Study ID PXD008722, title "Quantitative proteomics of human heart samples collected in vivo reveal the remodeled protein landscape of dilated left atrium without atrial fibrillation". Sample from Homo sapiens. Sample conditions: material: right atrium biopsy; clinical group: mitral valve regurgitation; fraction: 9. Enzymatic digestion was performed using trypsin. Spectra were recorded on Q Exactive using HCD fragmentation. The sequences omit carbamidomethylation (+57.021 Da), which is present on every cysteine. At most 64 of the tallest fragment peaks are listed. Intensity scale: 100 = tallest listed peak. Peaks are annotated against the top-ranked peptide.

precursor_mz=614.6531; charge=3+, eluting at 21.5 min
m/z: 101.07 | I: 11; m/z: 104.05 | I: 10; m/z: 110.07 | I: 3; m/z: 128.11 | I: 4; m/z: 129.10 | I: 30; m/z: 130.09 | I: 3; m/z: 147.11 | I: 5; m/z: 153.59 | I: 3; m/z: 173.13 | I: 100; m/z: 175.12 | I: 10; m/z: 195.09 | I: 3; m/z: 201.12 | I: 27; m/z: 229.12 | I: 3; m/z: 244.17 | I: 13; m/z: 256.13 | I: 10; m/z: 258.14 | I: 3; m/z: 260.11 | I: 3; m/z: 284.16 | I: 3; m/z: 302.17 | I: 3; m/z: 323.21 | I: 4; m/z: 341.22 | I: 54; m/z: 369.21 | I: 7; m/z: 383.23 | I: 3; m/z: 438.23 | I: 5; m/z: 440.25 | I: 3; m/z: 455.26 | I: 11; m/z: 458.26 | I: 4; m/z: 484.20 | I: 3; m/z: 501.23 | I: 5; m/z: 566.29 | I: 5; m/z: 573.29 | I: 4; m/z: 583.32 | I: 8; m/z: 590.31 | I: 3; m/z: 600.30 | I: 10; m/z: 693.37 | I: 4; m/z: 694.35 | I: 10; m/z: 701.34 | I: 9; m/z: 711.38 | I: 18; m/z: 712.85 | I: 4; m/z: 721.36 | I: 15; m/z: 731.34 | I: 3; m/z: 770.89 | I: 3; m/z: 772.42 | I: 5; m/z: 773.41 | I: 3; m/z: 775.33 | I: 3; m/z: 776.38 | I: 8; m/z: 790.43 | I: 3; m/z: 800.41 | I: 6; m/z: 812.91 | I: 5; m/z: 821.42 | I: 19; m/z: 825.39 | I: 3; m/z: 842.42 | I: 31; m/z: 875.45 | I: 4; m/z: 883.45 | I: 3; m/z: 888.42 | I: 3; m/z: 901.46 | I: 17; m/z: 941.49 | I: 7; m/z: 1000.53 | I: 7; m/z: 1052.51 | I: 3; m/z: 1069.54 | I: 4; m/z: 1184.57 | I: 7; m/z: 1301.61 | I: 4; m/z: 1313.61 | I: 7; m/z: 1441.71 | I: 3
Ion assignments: 147.11 = y1 +K, 244.17 = y2 +P, 341.22 = y3 +P, 455.26 = y4 +N, 583.32 = y5 +Q, 711.38 = y6 +Q, 842.42 = y7 +M, 941.49 = y8 +V, 1069.54 = y9 +Q, 1184.57 = y10 +D, 1313.61 = y11 +E, 1441.71 = y12 +K, 721.36 = y12^2, 770.89 = y13^2 +V, 821.42 = y14^2 +T, 201.12 = b2 +TV, 302.17 = b3 +T, 773.41 = b7, 901.46 = b8 +Q, 1000.53 = b9 +V, 566.29 = b10^2 +M, 694.35 = b12^2 +QQ, 129.10 = y1-H2O, 130.09 = y1-NH3, 323.21 = y3-H2O, 438.23 = y4-NH3, 825.39 = y7-NH3, 1052.51 = y9-NH3, 712.85 = y12-NH3^2, 812.91 = y14-NH3^2, 284.16 = b3-H2O, 383.23 = b4-H2O, 883.45 = b8-H2O, 173.13 = a2, 258.14 = KE internal, 260.11 = MQ internal, 458.26 = TVKE internal, 501.23 = KEDQ internal, 101.07 = immonium Q, 104.05 = immonium M
Candidates, best first:
- TVTVKEDQVMQQNPPK (prob. 99%)
Molecular formula: C78H132N22O27S
Theoretical neutral mass: 1840.9353 Da
Precursor mass error: +1.2 ppm
Intensity explained: 80%
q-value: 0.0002
Protein match: Myosin-7 (MYH7, P12883)
Protein's organism: Homo sapiens
Measured neutral mass: 1840.937 Da